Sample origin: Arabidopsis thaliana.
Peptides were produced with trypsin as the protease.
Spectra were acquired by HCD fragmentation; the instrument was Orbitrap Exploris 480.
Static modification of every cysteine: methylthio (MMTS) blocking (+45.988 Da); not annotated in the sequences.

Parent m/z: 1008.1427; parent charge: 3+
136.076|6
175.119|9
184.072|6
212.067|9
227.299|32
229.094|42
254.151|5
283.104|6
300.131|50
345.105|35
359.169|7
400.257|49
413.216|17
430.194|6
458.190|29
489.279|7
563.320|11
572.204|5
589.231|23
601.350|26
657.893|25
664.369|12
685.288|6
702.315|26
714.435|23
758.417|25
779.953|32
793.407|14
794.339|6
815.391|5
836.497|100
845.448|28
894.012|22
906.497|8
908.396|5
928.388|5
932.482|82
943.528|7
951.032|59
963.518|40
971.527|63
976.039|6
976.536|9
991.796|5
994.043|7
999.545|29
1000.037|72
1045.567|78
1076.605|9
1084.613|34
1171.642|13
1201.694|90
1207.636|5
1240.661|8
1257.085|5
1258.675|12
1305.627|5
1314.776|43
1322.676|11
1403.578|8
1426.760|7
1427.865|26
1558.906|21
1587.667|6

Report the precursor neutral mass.
It is 3021.406 Da, since (m/z − 1.00728) × 3 gives that value.

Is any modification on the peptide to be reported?
No, there is none to report.

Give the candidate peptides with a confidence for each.
1. NNAIVCNIGHFDNEIDMLGLETYPGVK (0.99)

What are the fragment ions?
  400.26 y(4)
  563.32 y(5)
  664.37 y(6)
  793.41 y(7)
  906.50 y(8)
  963.52 y(9)
  1076.61 y(10)
  1207.64 y(11)
  1322.68 y(12)
  229.09 b(2)
  300.13 b(3)
  413.22 b(4)
  1587.67 b(14)
  794.34 b(14)++
  908.40 b(16)++
  212.07 b(2)-NH3
  283.10 b(3)-NH3
  254.15 int PGV
  136.08 immonium Y

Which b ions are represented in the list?
b2, b3, b4, b14 and b16.